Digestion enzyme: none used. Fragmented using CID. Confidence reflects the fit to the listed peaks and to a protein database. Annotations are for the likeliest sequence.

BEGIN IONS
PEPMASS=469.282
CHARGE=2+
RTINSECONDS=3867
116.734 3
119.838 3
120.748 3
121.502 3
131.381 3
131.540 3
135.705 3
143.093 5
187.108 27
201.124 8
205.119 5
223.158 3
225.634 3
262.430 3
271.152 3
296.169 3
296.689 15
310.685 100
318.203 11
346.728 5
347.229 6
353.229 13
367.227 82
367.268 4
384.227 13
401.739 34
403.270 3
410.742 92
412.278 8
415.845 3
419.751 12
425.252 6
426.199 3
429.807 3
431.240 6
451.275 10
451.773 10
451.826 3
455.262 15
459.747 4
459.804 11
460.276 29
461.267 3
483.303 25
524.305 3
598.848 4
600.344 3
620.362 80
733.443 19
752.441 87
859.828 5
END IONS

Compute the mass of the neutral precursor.
It comes to 936.549 Da, via (m/z − 1.00728) × 2.

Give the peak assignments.
b5 2+ 310.685, b7 2+ 410.742, b6 2+ 367.227, b5 620.362, b7-H2O 2+ 401.739, precursor-H2O 2+ 460.276, y2-H2O 187.108, b4 483.303, b6 733.443, y4 455.262, y3 318.203, int. IS 201.124, y2 205.119, b2 271.152

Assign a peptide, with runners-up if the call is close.
NRIVHISV - 0.98

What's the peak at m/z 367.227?
Peak at m/z 367.227, assigned b6 2+: the first 6 residues (NRIVHI), charge 2+.

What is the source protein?
E3 ubiquitin-protein ligase UBR3 (UBR3, Q6ZT12), residues 441 to 448.

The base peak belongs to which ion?
The peak at m/z 310.685 is assigned to b5 2+, which represents the first 5 residues (NRIVH), charge 2+.

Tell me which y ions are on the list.
y2, y3 and y4.